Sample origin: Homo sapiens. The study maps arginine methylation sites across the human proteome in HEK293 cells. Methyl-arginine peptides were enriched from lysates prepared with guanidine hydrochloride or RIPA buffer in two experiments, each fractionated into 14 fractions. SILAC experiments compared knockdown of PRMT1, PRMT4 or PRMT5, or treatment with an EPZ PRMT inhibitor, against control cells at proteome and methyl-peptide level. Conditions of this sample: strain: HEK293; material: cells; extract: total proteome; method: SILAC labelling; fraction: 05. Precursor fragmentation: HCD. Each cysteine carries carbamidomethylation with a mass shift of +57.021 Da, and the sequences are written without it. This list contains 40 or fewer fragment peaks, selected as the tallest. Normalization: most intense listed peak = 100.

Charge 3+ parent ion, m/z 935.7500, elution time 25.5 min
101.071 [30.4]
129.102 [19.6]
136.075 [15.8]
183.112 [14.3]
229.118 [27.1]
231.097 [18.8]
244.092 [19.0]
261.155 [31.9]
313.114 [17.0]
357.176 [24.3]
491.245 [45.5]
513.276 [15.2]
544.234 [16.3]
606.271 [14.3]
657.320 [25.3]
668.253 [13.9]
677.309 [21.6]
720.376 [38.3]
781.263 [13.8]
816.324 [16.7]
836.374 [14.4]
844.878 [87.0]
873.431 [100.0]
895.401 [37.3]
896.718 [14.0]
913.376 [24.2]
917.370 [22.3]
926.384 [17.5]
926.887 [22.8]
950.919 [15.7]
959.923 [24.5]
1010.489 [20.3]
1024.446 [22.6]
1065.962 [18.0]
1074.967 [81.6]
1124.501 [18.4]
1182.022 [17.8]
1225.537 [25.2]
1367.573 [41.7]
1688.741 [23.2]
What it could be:
1. LDQSNVTEETPEGEEHHPVADTENK [0.99]
Modifications: none
Calculated mass: 2804.2373 Da
Mass error: -3.2 ppm
Bond coverage: 14 of 24
Protein: SERPINE1 mRNA-binding protein 1 (SERBP1, Q8NC51)
Protein positions: 249-273
Species: Homo sapiens
Stretches of unproven order: L1-D2, S4-N5, P11-H16, P18-V19, T22-E23, N24-K25
Peak assignments: immonium Q (101.071), y(1)-H2O (129.102), b(2) (229.118), internal TE (231.097), internal DQ (244.092), y(2) (261.155), b(3) (357.176), y(4) (491.245), y(5) (606.271), b(6) (657.320), y(6) (677.309), y(15)(2+) (844.878), y(8) (873.431), y(16)(2+) (895.401), y(17)-H2O(2+) (950.919), y(17)(2+) (959.923), y(9) (1010.489), y(18)(2+) (1024.446), y(19)-H2O(2+) (1065.962), y(19)(2+) (1074.967), y(20)(2+) (1124.501), y(15) (1688.741)